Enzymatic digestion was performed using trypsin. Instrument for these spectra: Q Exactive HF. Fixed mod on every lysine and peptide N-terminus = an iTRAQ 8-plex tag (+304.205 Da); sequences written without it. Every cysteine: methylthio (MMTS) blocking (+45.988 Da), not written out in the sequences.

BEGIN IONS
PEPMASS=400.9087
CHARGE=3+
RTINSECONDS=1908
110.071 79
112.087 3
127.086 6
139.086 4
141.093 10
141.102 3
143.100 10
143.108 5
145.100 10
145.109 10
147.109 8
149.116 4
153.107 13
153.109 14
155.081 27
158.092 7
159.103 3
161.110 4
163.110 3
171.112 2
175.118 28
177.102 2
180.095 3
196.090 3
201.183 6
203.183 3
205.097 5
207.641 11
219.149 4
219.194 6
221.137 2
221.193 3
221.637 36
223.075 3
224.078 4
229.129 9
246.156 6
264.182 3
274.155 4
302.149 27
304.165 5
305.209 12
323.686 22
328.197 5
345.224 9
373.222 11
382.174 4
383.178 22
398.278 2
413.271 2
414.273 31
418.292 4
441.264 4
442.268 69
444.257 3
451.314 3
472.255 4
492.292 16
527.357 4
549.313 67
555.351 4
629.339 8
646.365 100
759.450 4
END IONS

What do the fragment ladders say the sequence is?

Given a precursor m/z of 400.9087 and a charge of 3+, the neutral mass equals 1199.704 Da.

y series from the C-terminal end, starting value H2O + H+ (19.018):
y1 175.118: +156.100 = R
y2 246.156: +71.038 = A
y3 345.224: +99.068 = V
y4 492.292: +147.068 = F
y5 549.313: +57.021 = G
y6 646.365: +97.052 = P
y7 759.450: +113.085 = L/I
MH+ minus the last y ion: 441.26 = H with the terminal +304.21

b series from the N-terminal end, starting value H+ (1.007):
b1 442.268: +441.261 = H with the terminal +304.21
b2 555.351: +113.083 = L/I

The matched sequence, HLPGFVAR, has a theoretical mass of 1199.708 Da. Caveat: nothing in these steps tells L from I.

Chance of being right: 99%
Peaks accounted for: 110.07 [imm(H)], 112.09 [imm(R-NH3)], 127.09 [PG-CO internal], 155.08 [PG internal], 158.09 [y1-NH3], 171.11 [VA internal], 175.12 [y1], 177.10 [GF-CO internal], 205.10 [GF internal], 221.64 [b1^2], 229.13 [y2-NH3], 246.16 [y2], 302.15 [PGF internal], 304.17 [GFV internal], 323.69 [y6^2], 328.20 [y3-NH3], 345.22 [y3], 414.27 [a1], 442.27 [b1], 472.26 [PGFVA internal], 492.29 [y4], 527.36 [a2], 549.31 [y5], 555.35 [b2], 629.34 [y6-NH3], 646.37 [y6], 759.45 [y7]